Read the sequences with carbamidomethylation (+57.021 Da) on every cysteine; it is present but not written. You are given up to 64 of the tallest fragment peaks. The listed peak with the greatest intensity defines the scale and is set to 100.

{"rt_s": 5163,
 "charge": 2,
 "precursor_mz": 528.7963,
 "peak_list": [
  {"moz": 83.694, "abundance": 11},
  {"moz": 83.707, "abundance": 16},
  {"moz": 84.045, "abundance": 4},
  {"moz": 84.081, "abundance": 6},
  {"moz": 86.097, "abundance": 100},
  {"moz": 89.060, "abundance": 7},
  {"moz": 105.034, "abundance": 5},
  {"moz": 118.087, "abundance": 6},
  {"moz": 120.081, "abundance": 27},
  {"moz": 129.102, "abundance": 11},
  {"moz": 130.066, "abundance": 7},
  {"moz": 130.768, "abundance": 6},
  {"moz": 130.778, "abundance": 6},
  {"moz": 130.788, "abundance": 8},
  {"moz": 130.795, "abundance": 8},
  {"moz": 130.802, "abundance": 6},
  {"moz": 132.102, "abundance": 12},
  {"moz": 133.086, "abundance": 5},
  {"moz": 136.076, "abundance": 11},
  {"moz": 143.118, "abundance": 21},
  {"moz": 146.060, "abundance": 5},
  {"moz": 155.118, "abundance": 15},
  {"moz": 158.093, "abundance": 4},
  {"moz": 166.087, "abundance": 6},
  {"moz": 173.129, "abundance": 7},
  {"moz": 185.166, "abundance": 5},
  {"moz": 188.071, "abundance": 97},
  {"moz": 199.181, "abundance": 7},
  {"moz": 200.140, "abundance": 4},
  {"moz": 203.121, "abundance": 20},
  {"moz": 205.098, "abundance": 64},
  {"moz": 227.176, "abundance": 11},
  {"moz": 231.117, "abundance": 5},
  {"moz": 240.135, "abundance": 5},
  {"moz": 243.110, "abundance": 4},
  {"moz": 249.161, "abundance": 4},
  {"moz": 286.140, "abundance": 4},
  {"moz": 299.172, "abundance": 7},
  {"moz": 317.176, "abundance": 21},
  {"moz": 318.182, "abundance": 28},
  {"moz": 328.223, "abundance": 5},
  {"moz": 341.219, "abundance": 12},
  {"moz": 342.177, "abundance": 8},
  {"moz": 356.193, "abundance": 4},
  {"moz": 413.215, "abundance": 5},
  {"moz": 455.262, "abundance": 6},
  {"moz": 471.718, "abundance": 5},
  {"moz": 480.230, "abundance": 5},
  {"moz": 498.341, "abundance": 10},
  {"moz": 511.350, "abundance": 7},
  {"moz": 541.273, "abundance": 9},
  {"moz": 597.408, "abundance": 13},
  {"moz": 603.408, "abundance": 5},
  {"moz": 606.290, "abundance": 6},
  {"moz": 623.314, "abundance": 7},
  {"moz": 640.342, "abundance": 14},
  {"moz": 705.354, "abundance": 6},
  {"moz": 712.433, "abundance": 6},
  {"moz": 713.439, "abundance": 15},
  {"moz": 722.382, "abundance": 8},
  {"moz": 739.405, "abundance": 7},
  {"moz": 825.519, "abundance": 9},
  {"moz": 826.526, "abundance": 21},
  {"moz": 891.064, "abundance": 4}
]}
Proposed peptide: NALNQVVLW
Reliability: 99%
PTMs: none; Calculated monoisotopic mass: 1055.5764 Da; Precursor mass error: +1.6 ppm; Organism: Homo sapiens; Stretches of unproven order: N1-L3
Matched peaks: y1 205.10; y2 318.18; b3 299.17; b4 413.22; b5 541.27; b6 640.34; b7 739.41; b6-NH3 623.31; b7-NH3 722.38; a2 158.09; internal NQV 342.18; internal LNQ 356.19; internal LNQV 455.26; Q-NH3 immonium 84.05; L/I immonium 86.10
Probable second peptide in the scan: VMLDVPIRL (2+, m/z 528.32): y1 132.10; b2 231.12; y4 498.34; y5 597.41; y6 712.43; y7 825.52

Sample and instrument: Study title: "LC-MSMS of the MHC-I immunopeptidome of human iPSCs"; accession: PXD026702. Sampled organism(s): Homo sapiens. Recorded for this sample: strain: Fibro-iPSC; material: cells; treatment: interferon gamma; dose: 40 ng/mL; time: 72 hours; extract: MHC class I immunoprecipitation (W6/32). The samples were not digested with a protease. The data come from Q Exactive HF.